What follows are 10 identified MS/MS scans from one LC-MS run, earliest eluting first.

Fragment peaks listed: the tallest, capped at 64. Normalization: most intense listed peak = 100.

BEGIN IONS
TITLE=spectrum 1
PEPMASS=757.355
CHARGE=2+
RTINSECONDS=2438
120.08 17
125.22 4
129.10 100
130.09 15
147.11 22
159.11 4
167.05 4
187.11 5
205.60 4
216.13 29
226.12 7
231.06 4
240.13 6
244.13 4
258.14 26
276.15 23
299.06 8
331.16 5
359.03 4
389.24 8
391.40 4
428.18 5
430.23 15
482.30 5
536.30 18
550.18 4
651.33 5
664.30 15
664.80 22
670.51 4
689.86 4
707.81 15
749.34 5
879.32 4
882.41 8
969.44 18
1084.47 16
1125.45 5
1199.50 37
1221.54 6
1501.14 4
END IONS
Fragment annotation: y(1) = 147.11, y(2) = 276.15, y(3) = 389.24, y(4) = 536.30, y(5) = 651.33, y(8) = 882.41, y(9) = 969.44, y(10) = 1084.47, y(11) = 1199.50, y(12)^2 = 664.30, y(13)^2 = 707.81, b(2) = 187.11, b(4) = 430.23, b(11) = 1125.45, y(1)-H2O = 129.10, y(1)-NH3 = 130.09, y(2)-H2O = 258.14, b(12)-NH3 = 1221.54, a(2) = 159.11, int(SK) = 216.13, int(DD) = 231.06, int(KD) = 244.13, int(SKD) = 331.16, immonium F = 120.08, y(12)^2 isotope = 664.80
Peptide call: VSKDDSGSSDFIEK
Confidence in the match: 99%

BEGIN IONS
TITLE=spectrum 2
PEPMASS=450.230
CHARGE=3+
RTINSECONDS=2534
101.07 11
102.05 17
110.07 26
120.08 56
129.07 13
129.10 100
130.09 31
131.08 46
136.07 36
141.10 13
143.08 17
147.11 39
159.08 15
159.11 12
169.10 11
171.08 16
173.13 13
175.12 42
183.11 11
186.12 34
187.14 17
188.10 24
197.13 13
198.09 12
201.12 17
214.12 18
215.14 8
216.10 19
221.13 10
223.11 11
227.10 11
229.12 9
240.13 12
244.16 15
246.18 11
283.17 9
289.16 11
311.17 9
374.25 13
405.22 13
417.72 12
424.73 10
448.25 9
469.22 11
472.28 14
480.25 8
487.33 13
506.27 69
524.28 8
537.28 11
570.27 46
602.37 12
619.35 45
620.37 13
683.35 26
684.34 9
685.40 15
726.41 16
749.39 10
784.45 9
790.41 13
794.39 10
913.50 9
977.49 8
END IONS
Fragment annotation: y(1) = 175.12, y(3) = 374.25, y(4) = 487.33, y(6) = 749.39, y(7)^2 = 424.73, y(8) = 977.49, b(2) = 159.08, y(8)-CH4SO = 913.50, y(8)-H2O^2 = 480.25, a(2) = 131.08, immonium E = 102.05
Peptide call: SANVEVM(ox)DIAKR
Confidence in the match: 90%
Taxon: Mytilus edulis

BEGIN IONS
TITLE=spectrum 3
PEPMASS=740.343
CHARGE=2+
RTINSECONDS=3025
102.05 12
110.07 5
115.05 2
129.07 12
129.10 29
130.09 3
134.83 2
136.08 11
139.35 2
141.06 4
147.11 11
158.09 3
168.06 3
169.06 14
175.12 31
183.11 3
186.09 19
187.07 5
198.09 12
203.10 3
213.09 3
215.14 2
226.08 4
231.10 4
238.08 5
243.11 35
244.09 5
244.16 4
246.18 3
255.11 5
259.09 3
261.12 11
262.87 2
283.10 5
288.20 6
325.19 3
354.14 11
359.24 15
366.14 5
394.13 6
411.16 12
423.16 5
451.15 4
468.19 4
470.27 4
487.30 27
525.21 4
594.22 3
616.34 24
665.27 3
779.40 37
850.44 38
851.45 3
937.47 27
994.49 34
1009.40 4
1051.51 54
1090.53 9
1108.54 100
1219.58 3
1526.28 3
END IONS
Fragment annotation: y(1) = 175.12, y(2) = 288.20, y(3) = 359.24, y(4) = 487.30, y(5) = 616.34, y(6) = 779.40, y(7) = 850.44, y(8) = 937.47, y(9) = 994.49, y(10) = 1051.51, y(11) = 1108.54, b(2) = 187.07, b(3) = 244.09, y(1)-NH3 = 158.09, y(4)-NH3 = 470.27, y(11)-H2O = 1090.53, b(2)-H2O = 169.06, b(3)-H2O = 226.08, b(4)-H2O = 354.14, b(5)-H2O = 411.16, b(6)-H2O = 468.19, b(7)-H2O = 525.21, a(1) = 102.05, int(GG) = 115.05, int(GQ) = 186.09, int(GGQ) = 243.11, immonium Y = 136.08
Peptide call: EGGQGGGSAYEQALR
Confidence in the match: 99%
Taxon: Mytilus edulis

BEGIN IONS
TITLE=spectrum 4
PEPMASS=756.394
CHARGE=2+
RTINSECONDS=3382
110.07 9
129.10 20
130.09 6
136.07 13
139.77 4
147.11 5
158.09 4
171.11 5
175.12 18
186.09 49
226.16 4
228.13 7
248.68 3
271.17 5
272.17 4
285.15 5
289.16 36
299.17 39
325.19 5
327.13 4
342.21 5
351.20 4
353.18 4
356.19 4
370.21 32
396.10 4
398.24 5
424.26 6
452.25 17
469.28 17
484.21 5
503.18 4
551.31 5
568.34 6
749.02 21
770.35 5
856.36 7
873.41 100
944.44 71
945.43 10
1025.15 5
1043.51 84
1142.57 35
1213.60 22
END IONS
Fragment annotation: y(1) = 175.12, y(2) = 289.16, y(8) = 873.41, y(9) = 944.44, y(10) = 1043.51, y(11) = 1142.57, y(12) = 1213.60, b(2) = 186.09, b(3) = 299.17, b(4) = 370.21, b(5) = 469.28, b(6) = 568.34, y(4)-NH3 = 484.21, b(4)-NH3 = 353.18, b(5)-NH3 = 452.25, b(6)-NH3 = 551.31, a(2) = 158.09, a(3) = 271.17, a(4) = 342.21, int(AV) = 171.11, int(NI) = 228.13, int(PDN) = 327.13, int(NIAV) = 398.24
Peptide call: ANIAVVAPTSSPDNR
Confidence in the match: 98%
Taxon: Mytilus edulis

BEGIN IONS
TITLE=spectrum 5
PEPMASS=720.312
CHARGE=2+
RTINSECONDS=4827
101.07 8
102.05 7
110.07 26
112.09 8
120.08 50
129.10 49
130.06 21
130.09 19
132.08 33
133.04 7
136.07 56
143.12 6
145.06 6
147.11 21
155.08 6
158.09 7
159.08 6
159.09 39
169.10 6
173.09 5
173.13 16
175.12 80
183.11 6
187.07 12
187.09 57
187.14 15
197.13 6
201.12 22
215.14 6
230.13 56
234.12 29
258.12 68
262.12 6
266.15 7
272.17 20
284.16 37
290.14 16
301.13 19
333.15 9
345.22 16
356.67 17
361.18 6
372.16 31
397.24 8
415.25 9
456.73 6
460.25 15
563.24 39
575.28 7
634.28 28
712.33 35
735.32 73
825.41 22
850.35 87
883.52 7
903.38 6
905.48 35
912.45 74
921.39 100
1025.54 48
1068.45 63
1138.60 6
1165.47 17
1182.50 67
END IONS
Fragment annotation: y(1) = 175.12, y(2) = 290.14, y(5) = 563.24, y(6) = 634.28, y(7) = 735.32, y(8) = 850.35, y(9) = 921.39, y(10) = 1068.45, y(11) = 1182.50, b(2) = 258.12, b(3) = 372.16, y(1)-NH3 = 158.09, y(9)-H2O = 903.38, y(11)-NH3 = 1165.47, a(2) = 230.13, int(GS) = 145.06, int(TA-H2O) = 155.08, int(AD-CO) = 159.08, int(TA) = 173.09, int(AD) = 187.07, int(NF-CO) = 234.12, int(NF) = 262.12, int(WN) = 301.13, int(NFA) = 333.15, immonium E = 102.05, immonium R-NH3 = 112.09, immonium F = 120.08, immonium W = 159.09
Peptide call: AWNFADTAGSEDR
Confidence in the match: 99%
Taxon: Mytilus edulis

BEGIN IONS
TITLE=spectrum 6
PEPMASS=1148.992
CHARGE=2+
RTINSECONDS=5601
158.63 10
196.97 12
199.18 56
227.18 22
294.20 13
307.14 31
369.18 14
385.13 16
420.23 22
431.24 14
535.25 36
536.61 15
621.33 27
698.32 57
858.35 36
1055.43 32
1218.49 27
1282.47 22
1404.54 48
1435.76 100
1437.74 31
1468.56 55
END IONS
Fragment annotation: y(2) = 307.14, y(3) = 420.23, y(4) = 535.25, y(5) = 698.32, y(6) = 858.35, y(9) = 1282.47, y(11) = 1468.56, b(2) = 227.18, y(8)-CH4SO = 1055.43, y(9)-CH4SO = 1218.49, a(2) = 199.18
Peptide call: IIEGESSLDAYNM(ox)C(cam)YDLC(cam)K
Confidence in the match: 90%
Taxon: Mytilus edulis

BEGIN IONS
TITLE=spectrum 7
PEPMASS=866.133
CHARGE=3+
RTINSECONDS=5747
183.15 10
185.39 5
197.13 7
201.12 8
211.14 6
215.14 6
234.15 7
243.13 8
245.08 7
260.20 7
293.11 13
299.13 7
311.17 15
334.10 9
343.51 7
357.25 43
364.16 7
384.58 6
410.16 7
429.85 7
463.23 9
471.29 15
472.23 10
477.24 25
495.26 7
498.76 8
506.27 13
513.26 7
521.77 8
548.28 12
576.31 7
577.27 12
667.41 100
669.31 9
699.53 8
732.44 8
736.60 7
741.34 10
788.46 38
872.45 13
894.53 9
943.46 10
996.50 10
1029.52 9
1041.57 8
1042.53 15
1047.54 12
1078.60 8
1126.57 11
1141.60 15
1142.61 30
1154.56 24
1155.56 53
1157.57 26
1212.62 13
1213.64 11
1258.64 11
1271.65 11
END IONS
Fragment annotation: y(2) = 260.20, y(3) = 357.25, y(4) = 471.29, y(6) = 667.41, y(8) = 894.53, y(9) = 1041.57, y(10) = 1142.61, y(11) = 1271.65, b(5) = 548.28, b(9) = 943.46, b(9)^2 = 472.23, b(10) = 1042.53, b(10)^2 = 521.77, b(11) = 1141.60, b(12) = 1212.62, b(4)-H2O^2 = 201.12, b(9)-H2O^2 = 463.23, b(10)-NH3^2 = 513.26, int(LP-CO) = 183.15, int(PV) = 197.13, int(LP) = 211.14, int(LE-CO) = 215.14, int(LE) = 243.13, int(PNS) = 299.13, int(PVN) = 311.17, int(PHE) = 364.16, int(PPNSV) = 495.26
Peptide call: LAPHEPPNSVVALETM(ox)NLPVNPIK
Confidence in the match: 99%
Taxon: Mytilus edulis

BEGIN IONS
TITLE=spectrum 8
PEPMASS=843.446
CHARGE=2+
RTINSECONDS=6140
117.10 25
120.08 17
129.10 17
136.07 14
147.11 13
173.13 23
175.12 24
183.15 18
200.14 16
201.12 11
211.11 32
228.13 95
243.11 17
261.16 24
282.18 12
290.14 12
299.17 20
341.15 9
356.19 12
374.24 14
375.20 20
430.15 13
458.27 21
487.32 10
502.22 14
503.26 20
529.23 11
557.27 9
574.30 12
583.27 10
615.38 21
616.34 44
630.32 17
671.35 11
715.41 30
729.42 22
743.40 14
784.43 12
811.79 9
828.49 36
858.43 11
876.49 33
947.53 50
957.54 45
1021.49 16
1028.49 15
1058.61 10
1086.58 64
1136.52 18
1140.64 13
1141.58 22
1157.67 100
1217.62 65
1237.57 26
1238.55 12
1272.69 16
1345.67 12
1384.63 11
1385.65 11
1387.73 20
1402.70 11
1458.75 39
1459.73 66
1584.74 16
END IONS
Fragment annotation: y(1) = 147.11, y(2) = 261.16, y(3) = 374.24, y(4) = 487.32, y(5) = 615.38, y(6) = 729.42, y(7) = 876.49, y(8) = 947.53, y(10) = 1157.67, y(11) = 1272.69, y(13) = 1458.75, b(2) = 228.13, b(3) = 299.17, b(5) = 529.23, y(1)-H2O = 129.10, y(10)-NH3 = 1140.64, b(2)-NH3 = 211.11, a(2) = 200.14, int(PIA) = 282.18, int(NQL) = 356.19, int(QADD) = 430.15, int(FNQL) = 503.26, int(PIAFNQ) = 671.35, immonium F = 120.08
Peptide call: VQADDPIAFNQLINK
Confidence in the match: 99%
Taxon: Mytilus edulis

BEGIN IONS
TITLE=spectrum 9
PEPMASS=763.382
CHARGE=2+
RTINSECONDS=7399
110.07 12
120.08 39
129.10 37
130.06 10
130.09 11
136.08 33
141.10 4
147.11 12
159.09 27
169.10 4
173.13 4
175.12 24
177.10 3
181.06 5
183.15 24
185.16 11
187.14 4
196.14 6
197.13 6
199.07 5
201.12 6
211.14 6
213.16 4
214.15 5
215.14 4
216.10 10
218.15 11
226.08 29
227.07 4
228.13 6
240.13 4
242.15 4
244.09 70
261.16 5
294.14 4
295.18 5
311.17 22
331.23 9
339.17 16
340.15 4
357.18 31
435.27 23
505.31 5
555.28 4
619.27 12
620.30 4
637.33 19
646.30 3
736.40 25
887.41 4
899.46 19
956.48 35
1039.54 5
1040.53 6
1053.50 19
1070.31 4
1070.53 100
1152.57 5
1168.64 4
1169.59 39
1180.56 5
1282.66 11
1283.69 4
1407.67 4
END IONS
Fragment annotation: y(1) = 175.12, y(3) = 435.27, y(5) = 637.33, y(6) = 736.40, y(7) = 899.46, y(8) = 956.48, y(9) = 1070.53, y(10) = 1169.59, b(2) = 244.09, b(3) = 357.18, y(5)-NH3 = 620.30, y(9)-NH3 = 1053.50, y(10)-NH3 = 1152.57, b(2)-H2O = 226.08, b(2)-NH3 = 227.07, b(3)-H2O = 339.17, b(3)-NH3 = 340.15, a(2) = 216.10, int(LV-CO) = 185.16, int(LV) = 213.16, int(NL) = 228.13, int(FL) = 261.16, immonium F = 120.08, immonium Y = 136.08
Peptide call: ENLVNGYVSDFLR
Confidence in the match: 99%
Taxon: Mytilus edulis

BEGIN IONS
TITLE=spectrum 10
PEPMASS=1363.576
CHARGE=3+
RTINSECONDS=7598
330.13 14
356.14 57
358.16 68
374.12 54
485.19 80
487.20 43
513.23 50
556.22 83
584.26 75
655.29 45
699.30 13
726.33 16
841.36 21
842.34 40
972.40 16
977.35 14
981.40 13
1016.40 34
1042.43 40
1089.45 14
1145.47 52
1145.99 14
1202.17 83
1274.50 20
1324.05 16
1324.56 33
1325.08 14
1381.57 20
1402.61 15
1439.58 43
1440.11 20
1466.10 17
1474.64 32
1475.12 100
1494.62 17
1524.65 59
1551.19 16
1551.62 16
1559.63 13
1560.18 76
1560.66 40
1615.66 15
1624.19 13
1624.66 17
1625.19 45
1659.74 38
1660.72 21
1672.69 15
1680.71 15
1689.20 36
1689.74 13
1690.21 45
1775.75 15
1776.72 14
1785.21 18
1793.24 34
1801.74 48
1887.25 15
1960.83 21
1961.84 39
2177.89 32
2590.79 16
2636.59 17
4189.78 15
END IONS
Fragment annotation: y(4) = 513.23, y(6) = 699.30, y(9) = 1016.40, y(10) = 1145.47, y(11) = 1274.50, y(12) = 1402.61, y(14) = 1659.74, y(17) = 1960.83, y(23)^2 = 1324.05, y(24)^2 = 1381.57, y(26)^2 = 1474.64, y(29)^2 = 1624.19, y(32)^2 = 1801.74, b(3) = 358.16, b(4) = 487.20, b(5) = 584.26, b(7) = 842.34, b(9) = 1042.43, y(17)-NH3^2 = 972.40, y(26)-NH3^2 = 1466.10, y(29)-NH3^2 = 1615.66, y(32)-NH3^2 = 1793.24, int(EEA) = 330.13, int(EEP) = 356.14, int(DEE) = 374.12, int(EEPE) = 485.19, int(PEEEAV) = 655.29, y(17) isotope = 1961.84
Peptide call: IDEEPEEEAVADDVEEITDADDEKKEESTEDAHDEL
Confidence in the match: 90%
Taxon: Mytilus edulis

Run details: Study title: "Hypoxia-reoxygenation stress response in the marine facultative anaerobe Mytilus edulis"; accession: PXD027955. The origin of the sample is Mytilus edulis. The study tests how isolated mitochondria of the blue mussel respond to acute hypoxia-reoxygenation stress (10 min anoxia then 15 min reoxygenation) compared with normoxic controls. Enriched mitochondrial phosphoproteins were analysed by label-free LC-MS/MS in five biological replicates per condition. Sample conditions: material: digestive gland mitochondria; extract: phosphoprotein enrichment; treatment: hypoxia-reoxygenation (10 min anoxia, 15 min reoxygenation). The proteins were cleaved with trypsin. The spectra were recorded on Q Exactive.